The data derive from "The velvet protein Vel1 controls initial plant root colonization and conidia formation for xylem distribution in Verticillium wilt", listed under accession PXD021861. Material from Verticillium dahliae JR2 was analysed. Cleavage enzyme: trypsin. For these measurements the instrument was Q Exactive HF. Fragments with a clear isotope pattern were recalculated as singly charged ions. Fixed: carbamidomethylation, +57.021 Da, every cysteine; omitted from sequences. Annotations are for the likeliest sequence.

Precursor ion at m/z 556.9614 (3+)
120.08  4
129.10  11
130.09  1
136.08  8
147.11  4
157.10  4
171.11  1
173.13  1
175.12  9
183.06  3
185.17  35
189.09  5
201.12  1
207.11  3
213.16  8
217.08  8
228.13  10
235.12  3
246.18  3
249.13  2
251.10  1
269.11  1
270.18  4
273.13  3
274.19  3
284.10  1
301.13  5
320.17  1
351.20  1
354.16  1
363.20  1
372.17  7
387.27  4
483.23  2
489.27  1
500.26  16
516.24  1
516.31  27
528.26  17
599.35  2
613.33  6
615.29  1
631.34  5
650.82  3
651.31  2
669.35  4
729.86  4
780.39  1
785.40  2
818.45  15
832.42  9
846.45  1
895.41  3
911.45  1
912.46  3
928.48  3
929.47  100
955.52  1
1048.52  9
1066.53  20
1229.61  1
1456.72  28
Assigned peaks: y8+ (929.47), a2+ (185.17), y13+ (1456.72), y4+ (516.31), y9+ (1066.53), internal GV-CO (129.10), internal GVA (228.13), y1+ (175.12), y7+ (832.42), y9-H2O+ (1048.52), imm(Y) (136.08), b2+ (213.16), internal AYH (372.17), y5-H2O+ (613.33), internal YH (301.13), y5+ (631.34), internal GV (157.10), b3+ (270.18), y3+ (387.27), y2+ (274.19), internal HP (235.12), y11++ (650.82), internal YH-CO (273.13), y14++ (785.40), y8-H2O+ (911.45), y10+ (1229.61), internal IG (171.11), y10++ (615.29)
Best match: VIGVAYHPSNN[Deamidated]ELVR
ID confidence: 0.95
PTMs: deamidation on N11; Monoisotopic mass: 1667.8631 Da; Error: -0.4 ppm; Share of listed intensity explained: 73%; Stretches of unproven order: S9-N10